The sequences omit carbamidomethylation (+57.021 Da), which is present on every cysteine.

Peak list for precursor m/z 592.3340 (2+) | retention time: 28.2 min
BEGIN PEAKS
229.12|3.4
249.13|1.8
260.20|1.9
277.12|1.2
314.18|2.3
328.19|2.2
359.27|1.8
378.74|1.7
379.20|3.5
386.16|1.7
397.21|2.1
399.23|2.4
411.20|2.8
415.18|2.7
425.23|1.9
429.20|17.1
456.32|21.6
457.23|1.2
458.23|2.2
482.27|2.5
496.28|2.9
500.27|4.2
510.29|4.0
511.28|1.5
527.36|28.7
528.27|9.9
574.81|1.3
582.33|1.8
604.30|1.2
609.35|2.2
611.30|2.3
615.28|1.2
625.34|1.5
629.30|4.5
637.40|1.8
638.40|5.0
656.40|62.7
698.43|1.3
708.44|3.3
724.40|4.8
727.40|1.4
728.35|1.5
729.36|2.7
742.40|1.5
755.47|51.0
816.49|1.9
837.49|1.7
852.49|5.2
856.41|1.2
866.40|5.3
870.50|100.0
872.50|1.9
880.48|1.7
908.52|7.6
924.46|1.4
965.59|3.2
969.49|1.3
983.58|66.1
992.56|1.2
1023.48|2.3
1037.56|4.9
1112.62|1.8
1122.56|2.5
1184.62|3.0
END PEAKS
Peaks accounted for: 229.12 is int. LD, 314.18 is b_3, 328.19 is int. LDV, 397.21 is int. VEAP, 411.20 is b_4-H2O, 415.18 is int. DVEA, 429.20 is b_4, 456.32 is y_4, 457.23 is int. ELDV, 500.27 is a_5, 527.36 is y_5, 528.27 is b_5, 638.40 is y_6-H2O, 656.40 is y_6, 728.35 is b_7, 755.47 is y_7, 852.49 is y_8-H2O, 870.50 is y_8, 924.46 is b_9, 983.58 is y_9, 1037.56 is b_10, 1112.62 is y_10
Possible identities:
  AELDVEAPVLK - high
Mods: none
Molecular formula: C53H90N12O18
Calculated mass: 1182.6496 Da
Mass error: +3.2 ppm
Backbone bonds with an ion: 9 of 10
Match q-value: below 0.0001
Residues whose order the peaks leave open: P8-V9

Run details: Source organism: Phytophthora nicotianae. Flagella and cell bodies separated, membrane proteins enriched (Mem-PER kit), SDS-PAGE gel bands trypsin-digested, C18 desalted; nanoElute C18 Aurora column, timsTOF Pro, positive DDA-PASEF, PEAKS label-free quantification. The sample: material: zoospore flagella membrane fraction; time: zoospore stage; medium: V8 liquid medium, then 2% water agar for 7 days, zoospores released in water; extract: membrane-enriched (Mem-PER), SDS-PAGE gel band in-gel tryptic digest. Digestion: trypsin. Recorded on timsTOF Pro.